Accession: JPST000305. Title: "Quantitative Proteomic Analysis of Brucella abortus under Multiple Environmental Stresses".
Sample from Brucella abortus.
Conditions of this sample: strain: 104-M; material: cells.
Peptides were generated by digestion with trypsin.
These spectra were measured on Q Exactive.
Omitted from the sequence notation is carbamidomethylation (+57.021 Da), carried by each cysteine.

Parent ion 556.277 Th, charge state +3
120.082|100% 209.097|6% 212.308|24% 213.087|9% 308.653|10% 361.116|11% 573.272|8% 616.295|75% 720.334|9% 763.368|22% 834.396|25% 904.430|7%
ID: MNDLVFIAFPDEQK (90%)
Modifications: none; Molecular formula: C76H115N17O23S; Explained intensity: 88%; Backbone bonds with an ion: 6 of 13; Organism: Brucella abortus; Neutral mass: 1665.809 Da; Order taken from the database: M1-D3, L4-V5, P10-K14
Explained peaks: {"120.082": "imm F", "213.087": "PD internal", "308.653": "y5 2+", "361.116": "b3", "573.272": "b5", "616.295": "y5", "720.334": "b6", "763.368": "y6", "834.396": "y7"}